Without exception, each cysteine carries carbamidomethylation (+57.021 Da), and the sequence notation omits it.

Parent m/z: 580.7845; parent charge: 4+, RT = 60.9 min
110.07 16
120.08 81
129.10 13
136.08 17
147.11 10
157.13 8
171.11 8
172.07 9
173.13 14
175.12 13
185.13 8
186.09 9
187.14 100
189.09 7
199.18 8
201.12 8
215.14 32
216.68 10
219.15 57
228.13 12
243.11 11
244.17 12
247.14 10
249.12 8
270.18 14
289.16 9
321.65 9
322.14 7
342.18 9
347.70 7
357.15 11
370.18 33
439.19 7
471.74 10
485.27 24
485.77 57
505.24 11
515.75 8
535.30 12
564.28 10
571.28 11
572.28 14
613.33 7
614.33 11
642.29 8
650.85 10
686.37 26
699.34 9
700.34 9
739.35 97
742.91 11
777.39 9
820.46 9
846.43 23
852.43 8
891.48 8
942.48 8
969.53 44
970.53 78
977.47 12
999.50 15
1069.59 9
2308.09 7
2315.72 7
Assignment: VFGAM(ox)K(gg)GASDGGIFIPHSENR
Confidence: fairly confident
Also possible: none found
Theoretical neutral mass: 2319.1066 Da
Protein: 60s ribosomal protein l5 (A0A0F7SHW7)
Protein positions: 161-181
Explained peaks: {"739.35": "y6", "120.08": "immonium F", "219.15": "a2", "370.18": "y6²⁺", "110.07": "immonium H", "999.50": "y8", "175.12": "y1", "228.13": "internal GGI", "505.24": "y4", "247.14": "b2", "289.16": "y2", "321.65": "y5²⁺", "852.43": "y7", "642.29": "y5"}

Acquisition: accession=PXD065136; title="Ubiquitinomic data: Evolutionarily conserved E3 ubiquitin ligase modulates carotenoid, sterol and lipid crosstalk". Species sampled: Phaffia rhodozyma. Sample conditions: strain: CBS 6938; material: cells; time: 12 h culture; extract: K-ε-GG ubiquitin remnant peptide enrichment. Protein cleavage by trypsin. Instrument and fragmentation method: Q Exactive HF-X, HCD.